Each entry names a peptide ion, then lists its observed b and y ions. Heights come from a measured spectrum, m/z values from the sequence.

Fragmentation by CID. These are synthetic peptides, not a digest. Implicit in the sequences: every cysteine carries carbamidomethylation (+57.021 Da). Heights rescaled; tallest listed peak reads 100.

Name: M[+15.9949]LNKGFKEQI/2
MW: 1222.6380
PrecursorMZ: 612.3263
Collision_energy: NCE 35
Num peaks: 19
260.160 15 y2
261.127 24 b2
354.181 6 b6++
375.170 15 b3
389.203 6 y3
418.228 3 b7++
482.267 29 y8++
503.265 12 b4
517.298 29 y4
538.809 18 y9++
546.779 100 b9++
560.286 9 b5
664.366 9 y5
707.354 56 b6
721.388 62 y6
835.449 50 b7
849.483 26 y7
963.526 29 y8
964.492 32 b8

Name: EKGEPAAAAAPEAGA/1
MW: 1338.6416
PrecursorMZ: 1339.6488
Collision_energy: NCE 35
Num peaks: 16
444.209 4 y5
515.246 5 y6
541.262 2 b5
612.299 3 b6
657.320 1 y8
683.336 4 b7
728.357 9 y9
754.373 15 b8
825.410 16 b9
896.447 100 y11
993.500 2 b11
1082.511 5 y13
1122.543 17 b12
1193.580 25 b13
1210.606 9 y14
1250.601 9 b14

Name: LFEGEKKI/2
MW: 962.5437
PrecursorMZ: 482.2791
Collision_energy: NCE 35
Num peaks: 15
260.197 12 y2
261.160 36 b2
352.203 9 y6++
388.292 29 y3
390.202 8 b3
416.732 22 b7++
425.737 100 y7++
447.224 3 b4
517.334 2 y4
574.356 37 y5
576.266 13 b5
703.398 74 y6
704.361 26 b6
832.456 14 b7
850.467 27 y7

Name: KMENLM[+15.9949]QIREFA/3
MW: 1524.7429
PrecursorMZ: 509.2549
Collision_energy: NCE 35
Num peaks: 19
237.123 3 y2
308.660 1 b5++
318.179 2 y5++
366.166 2 y3
382.177 19 b6++
389.185 3 b3
446.207 11 b7++
455.726 16 y7++
522.267 24 y4
569.290 4 y9++
580.799 11 b9++
616.312 13 b5
633.811 2 y10++
635.351 12 y5
645.321 44 b10++
699.331 3 y11++
718.855 100 b11++
763.410 24 y6
891.406 4 b7

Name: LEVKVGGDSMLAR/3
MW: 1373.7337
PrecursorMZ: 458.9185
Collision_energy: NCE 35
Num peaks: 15
243.134 14 b2
246.156 3 y2
342.202 1 b3
359.240 9 y3
399.721 1 b8++
443.237 2 b9++
490.281 3 y4
508.758 1 b10++
517.277 9 y10++
566.811 100 y11++
577.313 2 y5
631.332 19 y12++
806.383 1 y8
885.468 2 b9
905.451 2 y9

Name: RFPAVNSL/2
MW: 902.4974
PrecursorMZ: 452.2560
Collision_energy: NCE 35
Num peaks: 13
132.102 4 y1
219.134 32 y2
304.177 14 b2
333.177 36 y3
343.193 11 b6++
386.709 100 b7++
401.230 4 b3
432.245 7 y4
472.267 25 b4
571.335 68 b5
600.335 14 y6
685.378 57 b6
772.410 43 b7

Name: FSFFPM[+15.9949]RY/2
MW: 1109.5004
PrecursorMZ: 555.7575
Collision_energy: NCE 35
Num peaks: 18
182.081 17 y1
235.108 12 b2
291.639 6 y4++
338.182 6 y2
365.173 7 y5++
382.176 18 b3
438.707 20 y6++
465.221 43 b7++
482.223 9 y7++
485.218 8 y3
529.245 28 b4
582.270 100 y4
626.297 2 b5
729.339 37 y5
773.333 3 b6
876.407 28 y6
929.434 27 b7
963.439 6 y7